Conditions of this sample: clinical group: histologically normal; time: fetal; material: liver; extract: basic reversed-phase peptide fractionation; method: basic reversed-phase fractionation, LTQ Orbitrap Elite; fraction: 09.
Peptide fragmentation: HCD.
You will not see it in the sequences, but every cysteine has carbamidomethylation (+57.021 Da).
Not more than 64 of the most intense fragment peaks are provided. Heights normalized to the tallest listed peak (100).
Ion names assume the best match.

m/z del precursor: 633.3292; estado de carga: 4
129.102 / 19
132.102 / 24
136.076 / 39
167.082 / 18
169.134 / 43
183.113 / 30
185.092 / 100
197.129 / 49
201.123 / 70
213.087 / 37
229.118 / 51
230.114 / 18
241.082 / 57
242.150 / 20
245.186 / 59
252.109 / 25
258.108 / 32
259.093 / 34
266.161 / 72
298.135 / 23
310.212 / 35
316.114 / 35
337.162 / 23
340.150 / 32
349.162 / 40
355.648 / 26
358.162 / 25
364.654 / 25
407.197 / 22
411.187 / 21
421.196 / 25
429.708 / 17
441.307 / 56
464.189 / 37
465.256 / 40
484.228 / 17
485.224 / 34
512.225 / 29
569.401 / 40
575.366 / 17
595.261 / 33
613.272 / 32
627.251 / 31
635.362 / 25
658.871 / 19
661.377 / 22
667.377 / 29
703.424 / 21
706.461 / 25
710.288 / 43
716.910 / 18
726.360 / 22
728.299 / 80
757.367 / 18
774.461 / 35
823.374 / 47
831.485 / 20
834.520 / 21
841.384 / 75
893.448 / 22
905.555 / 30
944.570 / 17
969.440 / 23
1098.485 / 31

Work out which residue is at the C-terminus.
Leucine or isoleucine [L/I].

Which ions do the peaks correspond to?
y1 = 132.102, Imm-Y = 136.076, PV-CO internal = 169.134, a2 = 185.092, PV internal = 197.129, EV-CO internal = 201.123, b2 = 213.087, EV internal = 229.118, QE-CO internal = 230.114, EE-H2O internal = 241.082, LQ internal = 242.150, y2 = 245.186, GGH internal = 252.109, QE internal = 258.108, EE internal = 259.093, HK internal = 266.161, PVL internal = 310.212, EEG internal = 316.114, AQH internal = 337.162, EVE-H2O internal = 340.150, PGGH internal = 349.162, b7-H2O^2 = 355.648, EVE internal = 358.162, b7^2 = 364.654, b8^2 = 421.196, y4 = 441.307, b5 = 464.189, AQHK internal = 465.256, b9^2 = 485.224, PGGHY internal = 512.225, y5 = 569.401, PGGHYT internal = 613.272, b6 = 627.251, y12^2 = 667.377, y6 = 706.461, b7-H2O = 710.288, y13^2 = 716.910, b7 = 728.299, b8-H2O = 823.374, y7 = 834.520, b8 = 841.384, y8 = 905.555, b9 = 969.440, b10 = 1098.485

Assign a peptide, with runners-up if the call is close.
DPGGHYTLQEVEEGLAQHKPVLL
Reliability: 99%